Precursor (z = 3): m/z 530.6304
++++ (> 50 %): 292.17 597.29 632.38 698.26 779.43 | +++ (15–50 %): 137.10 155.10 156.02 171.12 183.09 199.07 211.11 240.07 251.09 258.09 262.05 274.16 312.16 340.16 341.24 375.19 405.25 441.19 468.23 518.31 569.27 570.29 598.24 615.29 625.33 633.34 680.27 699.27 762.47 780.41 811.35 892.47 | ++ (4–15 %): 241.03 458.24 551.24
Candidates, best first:
- TPLEQEIFNLLHK(+8) (99%)
Explained intensity: 68%
Neutral mass: 1588.869 Da
Residues the ladder does not order: T1-P2
What each peak is: 137.10 is y1-H2O | 155.10 is y1 | 171.12 is a2 | 199.07 is b2 | 274.16 is y2-H2O | 292.17 is y2 | 312.16 is b3 | 405.25 is y3 | 441.19 is b4 | 518.31 is y4 | 551.24 is b5-H2O | 569.27 is b5 | 570.29 is b5 isotope | 615.29 is y5-NH3 | 632.38 is y5 | 633.34 is y5 isotope | 680.27 is b6-H2O | 698.26 is b6 | 699.27 is b6 isotope | 779.43 is y6 | 780.41 is y6 isotope | 811.35 is b7 | 892.47 is y7

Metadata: This one is from Homo sapiens. For these measurements the instrument was Orbitrap Fusion. MS2 resolution: low (0.5 m/z tolerance).